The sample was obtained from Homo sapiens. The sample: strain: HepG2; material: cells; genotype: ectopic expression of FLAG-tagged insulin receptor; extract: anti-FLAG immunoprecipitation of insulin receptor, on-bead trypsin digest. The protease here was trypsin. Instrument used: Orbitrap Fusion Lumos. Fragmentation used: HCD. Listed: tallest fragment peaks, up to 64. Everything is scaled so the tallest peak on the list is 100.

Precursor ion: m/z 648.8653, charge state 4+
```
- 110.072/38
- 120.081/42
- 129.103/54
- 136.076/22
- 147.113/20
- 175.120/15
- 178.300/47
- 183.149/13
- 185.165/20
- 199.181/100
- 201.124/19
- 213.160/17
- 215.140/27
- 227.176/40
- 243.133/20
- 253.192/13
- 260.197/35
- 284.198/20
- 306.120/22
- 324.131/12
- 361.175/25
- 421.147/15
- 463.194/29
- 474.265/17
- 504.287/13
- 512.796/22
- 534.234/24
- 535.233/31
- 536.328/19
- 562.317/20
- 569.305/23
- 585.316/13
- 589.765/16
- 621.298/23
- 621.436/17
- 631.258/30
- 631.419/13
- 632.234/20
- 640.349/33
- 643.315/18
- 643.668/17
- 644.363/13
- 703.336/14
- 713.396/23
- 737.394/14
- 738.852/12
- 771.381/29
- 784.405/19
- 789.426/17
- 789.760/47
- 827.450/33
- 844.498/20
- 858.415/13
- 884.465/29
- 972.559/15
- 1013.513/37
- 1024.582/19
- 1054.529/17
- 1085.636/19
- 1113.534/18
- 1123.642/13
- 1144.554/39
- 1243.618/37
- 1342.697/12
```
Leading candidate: LLGVVSK[Carbamidomethyl]GQPTLVVMELMAHGDLK (0.65)
Matched peaks:
```
- 110.072/38 <Imm-H>
- 120.081/42 <n/a>
- 129.103/54 <y1-H2O>
- 136.076/22 <n/a>
- 147.113/20 <y1>
- 175.120/15 <n/a>
- 178.300/47 <n/a>
- 183.149/13 <n/a>
- 185.165/20 <n/a>
- 199.181/100 <a2>
- 201.124/19 <n/a>
- 213.160/17 <n/a>
- 215.140/27 <n/a>
- 227.176/40 <b2>
- 243.133/20 <n/a>
- 253.192/13 <n/a>
- 260.197/35 <y2>
- 284.198/20 <b3>
- 306.120/22 <n/a>
- 324.131/12 <n/a>
- 361.175/25 <n/a>
- 421.147/15 <n/a>
- 463.194/29 <n/a>
- 474.265/17 <n/a>
- 504.287/13 <n/a>
- 512.796/22 <n/a>
- 534.234/24 <n/a>
- 535.233/31 <n/a>
- 536.328/19 <n/a>
- 562.317/20 <n/a>
- 569.305/23 <y5>
- 585.316/13 <n/a>
- 589.765/16 <n/a>
- 621.298/23 <n/a>
- 621.436/17 <n/a>
- 631.258/30 <n/a>
- 631.419/13 <n/a>
- 632.234/20 <n/a>
- 640.349/33 <y6>
- 643.315/18 <n/a>
- 643.668/17 <n/a>
- 644.363/13 <prec-H2O^4>
- 703.336/14 <n/a>
- 713.396/23 <n/a>
- 737.394/14 <y20^3>
- 738.852/12 <n/a>
- 771.381/29 <y7>
- 784.405/19 <n/a>
- 789.426/17 <y22^3>
- 789.760/47 <n/a>
- 827.450/33 <y15^2>
- 844.498/20 <n/a>
- 858.415/13 <n/a>
- 884.465/29 <y8>
- 972.559/15 <n/a>
- 1013.513/37 <y9>
- 1024.582/19 <n/a>
- 1054.529/17 <n/a>
- 1085.636/19 <n/a>
- 1113.534/18 <n/a>
- 1123.642/13 <n/a>
- 1144.554/39 <y10>
- 1243.618/37 <y11>
- 1342.697/12 <y12>
```